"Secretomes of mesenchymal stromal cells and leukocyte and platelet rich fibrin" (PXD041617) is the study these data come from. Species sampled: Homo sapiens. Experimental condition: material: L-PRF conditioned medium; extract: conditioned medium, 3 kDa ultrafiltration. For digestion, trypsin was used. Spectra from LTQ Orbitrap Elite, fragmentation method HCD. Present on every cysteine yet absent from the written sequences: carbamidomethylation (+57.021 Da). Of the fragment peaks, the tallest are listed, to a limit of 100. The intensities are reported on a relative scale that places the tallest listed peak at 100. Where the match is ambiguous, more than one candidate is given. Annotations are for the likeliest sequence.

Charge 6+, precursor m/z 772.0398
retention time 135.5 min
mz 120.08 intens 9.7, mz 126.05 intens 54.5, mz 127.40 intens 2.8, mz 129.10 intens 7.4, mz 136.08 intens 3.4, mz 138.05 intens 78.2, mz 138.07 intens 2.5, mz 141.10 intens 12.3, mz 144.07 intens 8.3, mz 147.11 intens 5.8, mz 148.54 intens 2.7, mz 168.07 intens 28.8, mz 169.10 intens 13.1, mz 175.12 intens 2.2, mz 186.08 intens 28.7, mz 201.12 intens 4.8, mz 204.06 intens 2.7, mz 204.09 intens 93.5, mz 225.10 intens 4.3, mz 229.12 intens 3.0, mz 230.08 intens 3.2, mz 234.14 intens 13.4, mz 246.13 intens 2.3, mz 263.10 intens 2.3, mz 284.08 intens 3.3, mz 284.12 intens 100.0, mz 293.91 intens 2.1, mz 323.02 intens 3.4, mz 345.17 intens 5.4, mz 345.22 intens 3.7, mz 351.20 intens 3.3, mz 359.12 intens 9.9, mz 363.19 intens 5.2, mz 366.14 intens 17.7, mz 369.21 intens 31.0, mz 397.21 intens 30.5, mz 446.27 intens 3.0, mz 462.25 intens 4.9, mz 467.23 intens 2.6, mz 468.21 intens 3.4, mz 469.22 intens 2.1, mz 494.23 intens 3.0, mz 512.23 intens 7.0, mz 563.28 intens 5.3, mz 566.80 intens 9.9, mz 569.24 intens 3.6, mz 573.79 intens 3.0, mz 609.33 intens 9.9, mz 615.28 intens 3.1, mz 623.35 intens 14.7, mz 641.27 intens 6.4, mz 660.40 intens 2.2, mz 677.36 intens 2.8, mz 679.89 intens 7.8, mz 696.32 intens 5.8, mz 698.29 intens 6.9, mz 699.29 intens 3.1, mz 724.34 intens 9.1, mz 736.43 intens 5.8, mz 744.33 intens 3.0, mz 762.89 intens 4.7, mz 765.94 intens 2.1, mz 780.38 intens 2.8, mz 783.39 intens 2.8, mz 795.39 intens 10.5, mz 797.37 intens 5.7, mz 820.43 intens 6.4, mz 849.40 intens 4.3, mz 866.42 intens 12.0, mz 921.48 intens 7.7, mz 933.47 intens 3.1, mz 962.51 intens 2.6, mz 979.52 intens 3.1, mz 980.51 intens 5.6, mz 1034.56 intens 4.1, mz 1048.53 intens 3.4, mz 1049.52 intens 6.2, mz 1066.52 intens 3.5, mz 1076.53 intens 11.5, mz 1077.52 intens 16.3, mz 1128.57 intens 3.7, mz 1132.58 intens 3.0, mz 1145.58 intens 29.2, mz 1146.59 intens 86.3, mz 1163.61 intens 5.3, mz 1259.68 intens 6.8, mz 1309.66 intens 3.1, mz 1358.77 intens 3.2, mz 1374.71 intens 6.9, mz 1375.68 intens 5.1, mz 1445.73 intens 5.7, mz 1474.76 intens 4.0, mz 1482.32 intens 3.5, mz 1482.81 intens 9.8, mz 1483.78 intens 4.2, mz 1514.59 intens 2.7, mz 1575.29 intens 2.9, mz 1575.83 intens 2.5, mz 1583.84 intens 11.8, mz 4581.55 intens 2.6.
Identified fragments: y1+ +R 175.12, y3+ +GL 345.22, y4+ +T 446.27, y6+ +TL 660.40, y7+ +C 820.43, y8+ +T 921.48, y9+ +L 1034.56, b2+ +LS 201.12, b10++ 566.80, b11++ +L 623.35, b12+ +L 1358.77, b12++ 679.89, b13++ +L 736.43, b23++ 1259.68, y14-H2O+ 1474.76, HexNAc fragment oxonium 138.05, HexNAc fragment oxonium 144.07, HexNAc-2H2O oxonium 168.07, HexNAc-H2O oxonium 186.08, HexNAc oxonium 204.09, HexHexNAc oxonium 366.14, Y0++ 1482.32, Y1++ 1583.84, int(HRPA) 462.25
Putative peptide: LSLHRPALEDLLLGSEAN(+1663.61)LTCTLTGLR
Confidence in the match: probable
Other possibilities: none in contention
Chemical formula: C192H324N42O86S
Observed mass: 4626.195 Da
Residues the ladder does not order: L1-S2, L3-D10, G14-N18, T22-L23, G25-L26